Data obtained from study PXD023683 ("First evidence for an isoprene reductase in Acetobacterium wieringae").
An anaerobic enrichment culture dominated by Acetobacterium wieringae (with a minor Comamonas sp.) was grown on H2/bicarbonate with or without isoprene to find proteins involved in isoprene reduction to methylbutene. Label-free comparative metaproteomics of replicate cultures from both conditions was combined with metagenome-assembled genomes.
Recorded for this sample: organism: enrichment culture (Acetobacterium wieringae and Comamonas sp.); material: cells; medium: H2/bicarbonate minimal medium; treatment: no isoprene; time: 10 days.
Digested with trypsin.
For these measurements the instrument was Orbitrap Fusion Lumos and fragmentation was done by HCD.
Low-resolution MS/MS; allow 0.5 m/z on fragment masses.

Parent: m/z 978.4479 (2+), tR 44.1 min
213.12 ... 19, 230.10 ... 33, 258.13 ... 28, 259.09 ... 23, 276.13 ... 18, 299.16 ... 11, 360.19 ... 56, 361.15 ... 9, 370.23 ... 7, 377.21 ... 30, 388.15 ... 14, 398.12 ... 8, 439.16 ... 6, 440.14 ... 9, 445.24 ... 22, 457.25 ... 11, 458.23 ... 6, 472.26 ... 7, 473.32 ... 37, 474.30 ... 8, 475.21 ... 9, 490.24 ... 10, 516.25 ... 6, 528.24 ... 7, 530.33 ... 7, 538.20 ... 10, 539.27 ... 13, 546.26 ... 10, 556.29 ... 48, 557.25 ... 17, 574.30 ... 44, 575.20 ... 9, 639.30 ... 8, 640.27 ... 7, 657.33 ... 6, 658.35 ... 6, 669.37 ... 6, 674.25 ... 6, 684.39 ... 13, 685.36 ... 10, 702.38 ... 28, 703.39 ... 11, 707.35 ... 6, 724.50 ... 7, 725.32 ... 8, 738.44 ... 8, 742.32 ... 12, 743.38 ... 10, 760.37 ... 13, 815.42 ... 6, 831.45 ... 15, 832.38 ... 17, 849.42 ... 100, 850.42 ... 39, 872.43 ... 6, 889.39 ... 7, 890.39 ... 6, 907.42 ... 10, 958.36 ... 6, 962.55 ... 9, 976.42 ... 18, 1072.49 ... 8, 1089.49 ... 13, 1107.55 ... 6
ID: SANDSVGEFSIPDFLTQE (98%)
Chemical formula: C85H126N20O33
Calculated monoisotopic mass: 1954.8796 Da
Error: +0.8 ppm
Matched intensity: 57%
Measured neutral mass: 1954.881 Da
Order taken from the database: S1-D4, G7-E8, P12-F14, Q17-E18
Explained peaks:
mz,ion
258.13,y2-18
276.13,y2
360.19,a4 or y3-17
370.23,b4-18
377.21,y3
388.15,b4
457.25,b5-18
472.26,y4-18
475.21,b5
490.24,y4
546.26,a6
556.29,b6-18
574.30,b6
575.20,b6 13C
742.32,b8-18
760.37,b8
831.45,y7-18
832.38,y7-17
849.42,y7
850.42,y7 13C
889.39,b9-18
907.42,b9
962.55,y8
976.42,b10-18
1089.49,b11-18
1107.55,b11